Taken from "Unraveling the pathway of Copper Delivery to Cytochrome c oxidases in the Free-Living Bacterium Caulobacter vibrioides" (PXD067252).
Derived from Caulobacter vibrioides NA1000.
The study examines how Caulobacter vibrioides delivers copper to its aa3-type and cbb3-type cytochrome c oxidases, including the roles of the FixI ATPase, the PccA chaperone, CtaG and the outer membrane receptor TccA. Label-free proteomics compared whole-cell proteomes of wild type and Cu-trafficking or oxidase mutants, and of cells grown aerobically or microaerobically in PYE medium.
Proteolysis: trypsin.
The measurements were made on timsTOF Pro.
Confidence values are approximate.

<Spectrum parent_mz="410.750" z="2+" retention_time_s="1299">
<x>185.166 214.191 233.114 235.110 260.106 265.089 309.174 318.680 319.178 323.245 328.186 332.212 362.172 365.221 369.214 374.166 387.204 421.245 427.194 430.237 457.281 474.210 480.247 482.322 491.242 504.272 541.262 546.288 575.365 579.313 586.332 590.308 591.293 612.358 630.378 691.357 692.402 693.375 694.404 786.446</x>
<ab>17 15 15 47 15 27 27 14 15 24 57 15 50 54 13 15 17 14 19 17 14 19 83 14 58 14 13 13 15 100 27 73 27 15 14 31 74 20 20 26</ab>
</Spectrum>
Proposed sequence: KIVDFAK
Confidence: fairly confident
Formula: C39H65N9O10
Theoretical neutral mass: 819.4854 Da
Matched intensity: 42%
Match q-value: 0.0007
Protein: Penicillin-binding protein 1A (pbpY, A0A0H3C958)
Location: 531-537
Measured neutral mass: 819.485 Da
Peak assignments: a_2 214.191, b_3-H2O 323.245, int. IVD 328.186, int. VDF 362.172, y_3 365.221, y_4 480.247, y_5 579.313, b_5-NH3 586.332, y_6 692.402